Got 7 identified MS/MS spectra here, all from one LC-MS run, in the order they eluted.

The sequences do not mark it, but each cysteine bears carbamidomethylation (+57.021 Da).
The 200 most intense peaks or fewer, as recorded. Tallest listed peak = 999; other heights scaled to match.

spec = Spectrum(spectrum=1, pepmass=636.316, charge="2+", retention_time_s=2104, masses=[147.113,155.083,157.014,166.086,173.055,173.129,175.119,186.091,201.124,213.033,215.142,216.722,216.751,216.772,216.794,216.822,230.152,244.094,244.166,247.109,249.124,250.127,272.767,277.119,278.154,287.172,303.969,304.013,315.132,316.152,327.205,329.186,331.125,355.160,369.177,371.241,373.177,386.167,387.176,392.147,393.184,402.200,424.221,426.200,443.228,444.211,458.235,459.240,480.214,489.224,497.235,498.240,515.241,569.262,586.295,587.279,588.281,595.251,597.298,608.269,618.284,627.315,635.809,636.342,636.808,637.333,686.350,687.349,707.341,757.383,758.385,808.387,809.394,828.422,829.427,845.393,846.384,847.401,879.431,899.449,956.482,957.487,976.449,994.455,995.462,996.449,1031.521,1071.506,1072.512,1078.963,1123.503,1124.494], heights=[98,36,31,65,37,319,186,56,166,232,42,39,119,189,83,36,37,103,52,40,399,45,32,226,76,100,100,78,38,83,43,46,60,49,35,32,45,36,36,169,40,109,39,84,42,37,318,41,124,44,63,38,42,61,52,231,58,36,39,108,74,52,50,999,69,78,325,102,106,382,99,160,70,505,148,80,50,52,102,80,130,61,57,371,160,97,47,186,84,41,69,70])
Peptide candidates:
- SLDGAAAVEPADR (prob. 99%)
Calculated mass: 1270.6153 Da
Intensity explained: 41%
Cleavages seen: 9 of 12
Species: Bos taurus
Measured neutral mass: 1270.617 Da
Marked peaks: 173.06 = internal DG, 173.13 = a2, 175.12 = y1, 201.12 = b2, 244.09 = internal DGA, 315.13 = internal DGAA, 316.15 = b3, 355.16 = b4-H2O, 373.18 = b4, 426.20 = b5-H2O, 444.21 = b5, 458.24 = y4, 459.24 = y4 M+1, 497.24 = b6-H2O, 498.24 = b6-H2O M+1, 515.24 = b6, 569.26 = y5-H2O, 587.28 = y5, 588.28 = y5 M+1, 627.32 = precursor-H2O++, 686.35 = y6, 687.35 = y6 M+1, 757.38 = y7, 758.39 = y7 M+1, 828.42 = y8, 829.43 = y8 M+1, 899.45 = y9, 956.48 = y10, 957.49 = y10 M+1, 1071.51 = y11, 1072.51 = y11 M+1

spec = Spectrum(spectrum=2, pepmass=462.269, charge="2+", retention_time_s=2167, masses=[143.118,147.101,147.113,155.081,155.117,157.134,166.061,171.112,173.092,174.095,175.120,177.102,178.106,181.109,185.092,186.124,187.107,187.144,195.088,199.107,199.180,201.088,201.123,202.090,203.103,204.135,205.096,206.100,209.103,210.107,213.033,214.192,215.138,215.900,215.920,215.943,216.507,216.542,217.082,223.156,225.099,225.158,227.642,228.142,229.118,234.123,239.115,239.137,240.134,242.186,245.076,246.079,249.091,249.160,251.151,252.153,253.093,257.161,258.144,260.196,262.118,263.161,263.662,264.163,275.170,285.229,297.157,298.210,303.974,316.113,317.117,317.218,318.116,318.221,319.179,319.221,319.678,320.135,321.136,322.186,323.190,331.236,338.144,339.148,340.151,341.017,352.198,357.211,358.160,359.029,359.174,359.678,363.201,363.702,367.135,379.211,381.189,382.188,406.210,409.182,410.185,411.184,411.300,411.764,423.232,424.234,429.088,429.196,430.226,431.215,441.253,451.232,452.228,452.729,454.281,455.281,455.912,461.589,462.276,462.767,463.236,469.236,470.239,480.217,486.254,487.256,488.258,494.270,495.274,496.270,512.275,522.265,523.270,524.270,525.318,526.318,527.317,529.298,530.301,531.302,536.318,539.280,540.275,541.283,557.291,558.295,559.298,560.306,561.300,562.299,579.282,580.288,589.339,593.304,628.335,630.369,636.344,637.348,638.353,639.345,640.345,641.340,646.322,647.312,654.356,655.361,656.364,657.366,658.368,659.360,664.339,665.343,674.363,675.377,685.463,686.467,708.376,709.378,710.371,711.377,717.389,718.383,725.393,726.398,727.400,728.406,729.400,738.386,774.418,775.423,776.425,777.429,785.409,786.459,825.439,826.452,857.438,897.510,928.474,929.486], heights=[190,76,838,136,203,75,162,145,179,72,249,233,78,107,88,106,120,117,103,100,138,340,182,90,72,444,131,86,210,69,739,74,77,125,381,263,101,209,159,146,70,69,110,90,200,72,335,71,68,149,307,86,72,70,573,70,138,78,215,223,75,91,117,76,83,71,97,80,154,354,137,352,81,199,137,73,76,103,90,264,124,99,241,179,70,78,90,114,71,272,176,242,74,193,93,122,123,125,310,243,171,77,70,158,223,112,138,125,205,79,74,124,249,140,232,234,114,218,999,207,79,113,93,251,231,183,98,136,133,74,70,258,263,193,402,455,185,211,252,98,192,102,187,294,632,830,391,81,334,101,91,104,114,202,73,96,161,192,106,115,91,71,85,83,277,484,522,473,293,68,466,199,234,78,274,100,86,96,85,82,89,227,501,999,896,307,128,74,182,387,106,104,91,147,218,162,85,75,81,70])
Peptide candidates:
- HDNIIAIK (prob. 90%)
Calculated mass: 922.5236 Da
Intensity explained: 9%
Cleavages seen: 7 of 7
Species: Bos taurus
Measured neutral mass: 922.523 Da
Marked peaks: 147.11 = y1, 225.10 = a2, 253.09 = b2, 260.20 = y2, 297.16 = b5++, 331.24 = y3, 367.14 = b3, 452.23 = a4, 480.22 = b4, 593.30 = b5, 636.34 = a6, 646.32 = b6-H2O, 647.31 = b6-NH3, 664.34 = b6, 665.34 = b6 M+1, 786.46 = y7
Probable co-eluting peptide: KLDEAVAEAHLGK/3 at m/z 460.92, with 204.14 = y2, 242.19 = b2, 317.22 = y3, 357.21 = b3, 486.25 = b4, 557.29 = b5, 654.36 = y6, 656.36 = b6, 725.39 = y7, 727.40 = b7

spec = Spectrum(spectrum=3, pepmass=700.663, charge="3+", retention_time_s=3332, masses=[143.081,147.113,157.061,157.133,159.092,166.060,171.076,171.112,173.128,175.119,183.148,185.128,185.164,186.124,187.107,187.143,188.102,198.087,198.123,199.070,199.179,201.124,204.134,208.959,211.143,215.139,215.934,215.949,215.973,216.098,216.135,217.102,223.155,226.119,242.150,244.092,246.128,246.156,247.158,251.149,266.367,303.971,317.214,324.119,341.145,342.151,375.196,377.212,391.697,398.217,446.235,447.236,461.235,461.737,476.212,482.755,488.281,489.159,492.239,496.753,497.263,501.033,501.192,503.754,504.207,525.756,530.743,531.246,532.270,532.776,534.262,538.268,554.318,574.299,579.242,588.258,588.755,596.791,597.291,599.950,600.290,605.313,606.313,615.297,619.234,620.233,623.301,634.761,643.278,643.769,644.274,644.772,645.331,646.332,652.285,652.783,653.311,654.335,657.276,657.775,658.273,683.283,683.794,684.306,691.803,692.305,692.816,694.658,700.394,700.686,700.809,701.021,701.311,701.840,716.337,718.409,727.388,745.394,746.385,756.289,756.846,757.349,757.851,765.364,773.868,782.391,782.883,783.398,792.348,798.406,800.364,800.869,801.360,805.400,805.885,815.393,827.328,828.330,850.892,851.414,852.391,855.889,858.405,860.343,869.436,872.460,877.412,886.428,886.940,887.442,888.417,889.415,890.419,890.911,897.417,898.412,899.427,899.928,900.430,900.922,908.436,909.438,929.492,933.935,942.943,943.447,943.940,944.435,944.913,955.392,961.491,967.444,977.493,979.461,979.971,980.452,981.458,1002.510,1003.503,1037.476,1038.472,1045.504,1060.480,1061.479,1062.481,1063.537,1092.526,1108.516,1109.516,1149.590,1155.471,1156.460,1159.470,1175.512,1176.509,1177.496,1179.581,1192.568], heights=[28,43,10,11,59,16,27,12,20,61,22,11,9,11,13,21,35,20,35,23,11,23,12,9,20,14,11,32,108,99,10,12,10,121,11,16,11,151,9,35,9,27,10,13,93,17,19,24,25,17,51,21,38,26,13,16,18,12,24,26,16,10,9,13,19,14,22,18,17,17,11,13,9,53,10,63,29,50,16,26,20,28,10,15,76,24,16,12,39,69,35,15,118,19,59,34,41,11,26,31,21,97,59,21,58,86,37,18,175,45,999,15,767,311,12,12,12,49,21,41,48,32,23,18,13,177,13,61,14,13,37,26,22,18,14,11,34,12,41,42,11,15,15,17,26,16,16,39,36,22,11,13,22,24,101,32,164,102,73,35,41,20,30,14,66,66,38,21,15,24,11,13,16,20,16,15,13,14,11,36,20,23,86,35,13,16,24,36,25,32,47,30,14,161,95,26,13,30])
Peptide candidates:
- NTSPTSGPEHDMQILDTTR (prob. 99%)
Calculated mass: 2098.9589 Da
Intensity explained: 17%
Cleavages seen: 13 of 18
Species: Bos taurus
Measured neutral mass: 2098.967 Da
Marked peaks: 175.12 = y1, 188.10 = a2, 198.09 = b2-H2O, 199.07 = b2-NH3, 216.10 = b2, 217.10 = b2 M+1, 377.21 = y3, 492.24 = y4, 588.26 = b6, 599.95 = y16+++, 605.31 = y5, 606.31 = y5 M+1, 615.30 = y10++, 619.23 = b12-NH3++, 683.28 = b13-NH3++, 694.66 = precursor-H2O+++, 718.41 = y6, 756.85 = y13++, 757.35 = y13++ M+1, 757.85 = y13++ M+2, 800.36 = y14++, 800.87 = y14++ M+1, 850.89 = y15++, 890.42 = y16-H2O++, 899.43 = y16++, 899.93 = y16++ M+1, 900.43 = y16++ M+2, 933.94 = y17-H2O++, 942.94 = y17++, 943.45 = y17++ M+1, 977.49 = y8, 1092.53 = y9

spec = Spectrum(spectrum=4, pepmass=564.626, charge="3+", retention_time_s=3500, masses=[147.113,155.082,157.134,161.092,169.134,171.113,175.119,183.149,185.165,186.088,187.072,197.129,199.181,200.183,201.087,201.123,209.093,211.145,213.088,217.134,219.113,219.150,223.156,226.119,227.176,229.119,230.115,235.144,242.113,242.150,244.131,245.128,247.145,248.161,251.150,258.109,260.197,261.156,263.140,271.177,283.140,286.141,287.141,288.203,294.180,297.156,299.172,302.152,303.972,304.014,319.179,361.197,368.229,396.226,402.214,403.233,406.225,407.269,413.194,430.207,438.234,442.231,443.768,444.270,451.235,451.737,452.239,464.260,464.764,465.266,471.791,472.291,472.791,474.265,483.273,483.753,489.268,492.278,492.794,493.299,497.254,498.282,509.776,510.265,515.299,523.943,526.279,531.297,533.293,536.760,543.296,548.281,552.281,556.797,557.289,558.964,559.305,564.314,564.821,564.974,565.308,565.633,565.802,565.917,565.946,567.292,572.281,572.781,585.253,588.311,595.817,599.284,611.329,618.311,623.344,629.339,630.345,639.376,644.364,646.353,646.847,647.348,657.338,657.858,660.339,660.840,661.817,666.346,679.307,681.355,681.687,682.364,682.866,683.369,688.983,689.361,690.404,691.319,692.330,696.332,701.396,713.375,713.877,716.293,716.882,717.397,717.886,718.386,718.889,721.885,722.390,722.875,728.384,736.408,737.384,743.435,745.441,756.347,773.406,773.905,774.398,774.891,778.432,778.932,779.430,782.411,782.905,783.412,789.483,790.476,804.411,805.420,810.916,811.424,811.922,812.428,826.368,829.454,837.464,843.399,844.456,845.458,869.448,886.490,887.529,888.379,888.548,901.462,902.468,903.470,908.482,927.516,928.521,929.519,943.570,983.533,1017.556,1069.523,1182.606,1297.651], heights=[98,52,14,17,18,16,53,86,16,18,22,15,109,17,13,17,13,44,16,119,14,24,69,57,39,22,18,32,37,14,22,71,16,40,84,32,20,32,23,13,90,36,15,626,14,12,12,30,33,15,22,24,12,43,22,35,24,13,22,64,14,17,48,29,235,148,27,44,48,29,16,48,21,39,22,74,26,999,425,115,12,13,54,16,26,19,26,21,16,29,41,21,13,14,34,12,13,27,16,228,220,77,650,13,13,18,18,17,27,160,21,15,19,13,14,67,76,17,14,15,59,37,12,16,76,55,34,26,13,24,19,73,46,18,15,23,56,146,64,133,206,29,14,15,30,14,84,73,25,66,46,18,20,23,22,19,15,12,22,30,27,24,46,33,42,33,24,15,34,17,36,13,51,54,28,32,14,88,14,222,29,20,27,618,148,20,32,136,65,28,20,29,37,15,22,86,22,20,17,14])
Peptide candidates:
- AGEAAAERDAEITFIK (prob. 90%)
Calculated mass: 1690.8526 Da
Intensity explained: 8%
Cleavages seen: 9 of 15
Species: Bos taurus
Measured neutral mass: 1690.856 Da
Marked peaks: 147.11 = y1, 230.12 = a3, 258.11 = b3, 260.20 = y2, 407.27 = y3, 611.33 = y10++, 646.85 = y11++, 647.35 = y11++ M+1, 682.36 = y12++, 682.87 = y12++ M+1, 683.37 = y12++ M+2, 717.89 = y13++, 718.39 = y13++ M+1, 718.89 = y13++ M+2, 773.41 = y14-H2O++, 773.91 = y14-H2O++ M+1, 782.41 = y14++, 810.92 = y15++, 811.42 = y15++ M+1, 811.92 = y15++ M+2, 812.43 = y15++ M+3

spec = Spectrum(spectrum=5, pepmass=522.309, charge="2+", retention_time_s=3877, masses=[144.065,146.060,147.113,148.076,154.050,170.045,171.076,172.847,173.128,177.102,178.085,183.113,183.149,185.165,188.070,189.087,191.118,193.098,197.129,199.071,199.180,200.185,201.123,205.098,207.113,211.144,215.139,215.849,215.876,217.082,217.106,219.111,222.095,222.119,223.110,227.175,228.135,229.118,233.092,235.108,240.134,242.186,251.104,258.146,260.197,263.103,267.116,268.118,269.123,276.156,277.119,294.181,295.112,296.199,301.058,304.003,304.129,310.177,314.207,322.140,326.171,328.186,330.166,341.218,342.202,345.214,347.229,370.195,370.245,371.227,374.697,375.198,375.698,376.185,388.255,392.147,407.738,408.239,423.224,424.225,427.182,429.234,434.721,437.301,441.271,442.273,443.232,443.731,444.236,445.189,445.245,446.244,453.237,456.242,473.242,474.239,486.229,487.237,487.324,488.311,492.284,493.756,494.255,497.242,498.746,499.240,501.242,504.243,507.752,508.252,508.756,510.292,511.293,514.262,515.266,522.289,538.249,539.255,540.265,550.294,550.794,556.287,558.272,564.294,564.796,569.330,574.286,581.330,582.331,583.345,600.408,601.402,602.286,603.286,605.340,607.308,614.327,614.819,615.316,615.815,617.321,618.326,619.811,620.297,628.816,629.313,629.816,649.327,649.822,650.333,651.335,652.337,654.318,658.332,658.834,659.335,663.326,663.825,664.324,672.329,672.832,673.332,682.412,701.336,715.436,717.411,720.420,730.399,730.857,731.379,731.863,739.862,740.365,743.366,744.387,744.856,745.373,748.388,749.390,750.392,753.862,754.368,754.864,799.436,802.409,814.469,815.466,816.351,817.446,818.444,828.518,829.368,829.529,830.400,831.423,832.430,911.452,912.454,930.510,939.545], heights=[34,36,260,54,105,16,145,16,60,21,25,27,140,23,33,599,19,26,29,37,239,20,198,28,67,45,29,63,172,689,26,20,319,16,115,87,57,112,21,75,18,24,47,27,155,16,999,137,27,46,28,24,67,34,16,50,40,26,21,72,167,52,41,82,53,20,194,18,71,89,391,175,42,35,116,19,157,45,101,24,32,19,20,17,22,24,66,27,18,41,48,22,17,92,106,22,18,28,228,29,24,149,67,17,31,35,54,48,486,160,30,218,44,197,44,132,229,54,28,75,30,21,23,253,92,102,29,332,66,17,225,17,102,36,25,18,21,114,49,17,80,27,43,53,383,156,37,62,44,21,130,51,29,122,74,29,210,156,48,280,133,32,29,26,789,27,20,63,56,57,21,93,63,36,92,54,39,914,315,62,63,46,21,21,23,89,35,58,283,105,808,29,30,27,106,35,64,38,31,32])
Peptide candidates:
- LLSLLQNDK (prob. 90%)
Calculated mass: 1042.6023 Da
Intensity explained: 7%
Cleavages seen: 7 of 8
Species: Bos taurus
Measured neutral mass: 1042.603 Da
Marked peaks: 147.11 = y1, 199.18 = a2, 200.19 = a2 M+1, 227.18 = b2, 296.20 = b3-H2O, 314.21 = b3, 376.19 = y3, 486.23 = y4-H2O, 504.24 = y4, 617.32 = y5, 618.33 = y5 M+1, 730.40 = y6, 799.44 = y7-H2O, 817.45 = y7, 818.44 = y7 M+1, 930.51 = y8
Probable co-eluting peptide: MYPIDFEK/2 at m/z 521.75, with 276.16 = y2, 295.11 = b2, 423.22 = y3, 538.25 = y4, 651.34 = y5, 748.39 = y6, 911.45 = y7

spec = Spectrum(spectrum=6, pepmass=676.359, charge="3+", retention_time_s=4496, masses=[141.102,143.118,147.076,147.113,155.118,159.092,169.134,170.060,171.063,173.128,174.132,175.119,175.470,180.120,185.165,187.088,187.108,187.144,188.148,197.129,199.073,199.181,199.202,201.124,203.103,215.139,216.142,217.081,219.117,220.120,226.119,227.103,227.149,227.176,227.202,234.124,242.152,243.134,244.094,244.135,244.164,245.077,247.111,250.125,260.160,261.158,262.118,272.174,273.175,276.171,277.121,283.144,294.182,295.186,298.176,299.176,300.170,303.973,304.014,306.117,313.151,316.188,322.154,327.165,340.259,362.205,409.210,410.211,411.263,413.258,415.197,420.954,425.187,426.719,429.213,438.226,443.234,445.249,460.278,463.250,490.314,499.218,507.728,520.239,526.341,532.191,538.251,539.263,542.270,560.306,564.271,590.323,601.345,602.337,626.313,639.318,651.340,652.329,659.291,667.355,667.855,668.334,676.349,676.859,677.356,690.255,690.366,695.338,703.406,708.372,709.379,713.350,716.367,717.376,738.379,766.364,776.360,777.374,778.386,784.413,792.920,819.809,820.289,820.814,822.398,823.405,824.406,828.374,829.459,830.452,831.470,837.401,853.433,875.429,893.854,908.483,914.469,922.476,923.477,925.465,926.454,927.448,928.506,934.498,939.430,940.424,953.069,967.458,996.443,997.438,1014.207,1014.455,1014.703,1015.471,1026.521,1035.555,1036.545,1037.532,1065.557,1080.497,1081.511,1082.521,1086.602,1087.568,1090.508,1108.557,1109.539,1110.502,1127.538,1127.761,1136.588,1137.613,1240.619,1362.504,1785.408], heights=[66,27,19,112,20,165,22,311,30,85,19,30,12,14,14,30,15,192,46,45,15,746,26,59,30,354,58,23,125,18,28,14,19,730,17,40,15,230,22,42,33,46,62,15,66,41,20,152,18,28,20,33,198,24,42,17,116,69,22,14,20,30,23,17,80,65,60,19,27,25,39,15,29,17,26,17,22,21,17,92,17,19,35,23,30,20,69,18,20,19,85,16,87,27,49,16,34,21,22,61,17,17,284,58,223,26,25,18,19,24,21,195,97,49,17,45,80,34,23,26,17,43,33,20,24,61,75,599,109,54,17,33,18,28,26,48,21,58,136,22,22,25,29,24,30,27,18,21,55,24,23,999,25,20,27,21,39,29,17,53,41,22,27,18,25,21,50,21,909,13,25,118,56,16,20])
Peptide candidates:
- M[+15.9949]VPVPQTTAGTVLDGVNVGR (prob. 90%)
Calculated mass: 2026.0517 Da
Intensity explained: 8%
Cleavages seen: 10 of 19
Species: Bos taurus
Measured neutral mass: 2026.055 Da
Marked peaks: 175.12 = y1, 219.12 = a2, 220.12 = a2 M+1, 247.11 = b2, 443.23 = b4, 445.25 = y4, 601.35 = y6, 668.33 = b6, 716.37 = y7, 717.38 = y7 M+1, 784.41 = y16-NH3++, 792.92 = y16++, 829.46 = y8, 923.48 = b9-H2O, 928.51 = y9, 934.50 = b10-CH4SO, 1035.56 = b11-CH4SO, 1086.60 = y11
Probable co-eluting peptide: LIIWDSYTTNK/2 at m/z 677.36, with 147.11 = y1, 227.18 = b2, 261.16 = y2, 340.26 = b3, 362.21 = y3, 463.25 = y4, 526.34 = b4, 626.31 = y5, 713.35 = y6, 828.37 = y7, 1014.46 = y8, 1127.54 = y9, 1240.62 = y10

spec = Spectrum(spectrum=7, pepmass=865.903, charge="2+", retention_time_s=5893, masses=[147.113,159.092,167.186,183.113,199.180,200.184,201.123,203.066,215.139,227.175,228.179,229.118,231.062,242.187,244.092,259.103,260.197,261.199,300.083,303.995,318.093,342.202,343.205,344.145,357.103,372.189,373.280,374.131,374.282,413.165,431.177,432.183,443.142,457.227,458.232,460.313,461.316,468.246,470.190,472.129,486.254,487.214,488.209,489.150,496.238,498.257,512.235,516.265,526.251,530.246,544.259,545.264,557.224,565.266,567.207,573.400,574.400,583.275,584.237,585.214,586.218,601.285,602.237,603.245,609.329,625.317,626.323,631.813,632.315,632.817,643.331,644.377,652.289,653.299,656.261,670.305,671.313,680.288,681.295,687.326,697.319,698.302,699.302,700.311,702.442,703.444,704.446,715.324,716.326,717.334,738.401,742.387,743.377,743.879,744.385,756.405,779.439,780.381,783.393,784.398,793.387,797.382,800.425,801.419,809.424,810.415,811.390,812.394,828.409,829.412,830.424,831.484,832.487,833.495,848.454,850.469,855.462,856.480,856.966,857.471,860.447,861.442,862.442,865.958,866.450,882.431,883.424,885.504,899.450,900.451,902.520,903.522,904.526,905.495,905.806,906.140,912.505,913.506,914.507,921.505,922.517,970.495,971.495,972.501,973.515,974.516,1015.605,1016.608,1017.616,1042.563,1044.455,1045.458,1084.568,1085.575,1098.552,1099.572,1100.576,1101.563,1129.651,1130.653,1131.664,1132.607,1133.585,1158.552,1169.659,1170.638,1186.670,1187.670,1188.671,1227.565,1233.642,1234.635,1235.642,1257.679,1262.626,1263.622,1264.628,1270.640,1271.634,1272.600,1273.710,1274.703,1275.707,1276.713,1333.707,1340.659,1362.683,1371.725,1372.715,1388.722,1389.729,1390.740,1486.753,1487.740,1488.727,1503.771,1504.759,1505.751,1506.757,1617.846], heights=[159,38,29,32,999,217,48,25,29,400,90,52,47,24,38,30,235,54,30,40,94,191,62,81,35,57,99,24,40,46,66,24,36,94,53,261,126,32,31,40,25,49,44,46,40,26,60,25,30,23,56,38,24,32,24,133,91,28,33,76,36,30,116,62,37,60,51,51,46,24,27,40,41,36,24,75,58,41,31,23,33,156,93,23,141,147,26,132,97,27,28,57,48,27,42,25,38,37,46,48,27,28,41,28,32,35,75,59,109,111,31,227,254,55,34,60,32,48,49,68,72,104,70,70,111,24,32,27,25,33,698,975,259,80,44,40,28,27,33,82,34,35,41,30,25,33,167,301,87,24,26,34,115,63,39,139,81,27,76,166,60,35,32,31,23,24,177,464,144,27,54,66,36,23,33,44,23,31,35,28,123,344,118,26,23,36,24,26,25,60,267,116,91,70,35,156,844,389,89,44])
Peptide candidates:
- EDDTWYAAGILSFDK (prob. 90%)
Calculated mass: 1729.7835 Da
Intensity explained: 4%
Cleavages seen: 8 of 14
Species: Bos taurus
Measured neutral mass: 1729.791 Da
Marked peaks: 147.11 = y1, 159.09 = immonium W, 443.14 = b4-H2O, 496.24 = y4, 609.33 = y5, 779.44 = y7, 850.47 = y8, 921.51 = y9, 1084.57 = y10, 1085.58 = y10 M+1, 1270.64 = y11, 1271.63 = y11 M+1
Probable co-eluting peptide: LLDDSGNIAEELSILK/2 at m/z 865.47, with 227.18 = b2, 260.20 = y2, 342.20 = b3, 373.28 = y3, 457.23 = b4, 460.31 = y4, 544.26 = b5, 573.40 = y5, 601.29 = b6, 702.44 = y6, 715.32 = b7, 828.41 = b8, 831.48 = y7, 899.45 = b9, 902.52 = y8, 1015.61 = y9, 1129.65 = y10, 1186.67 = y11, 1273.71 = y12, 1388.72 = y13

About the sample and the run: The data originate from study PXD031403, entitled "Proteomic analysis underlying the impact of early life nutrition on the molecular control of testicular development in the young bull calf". The sample analysed here came from Bos taurus. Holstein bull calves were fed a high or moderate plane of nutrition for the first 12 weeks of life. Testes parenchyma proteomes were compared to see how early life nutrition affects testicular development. Cleaved with trypsin. The fragmentation method was HCD, and the measurements were made on Q Exactive.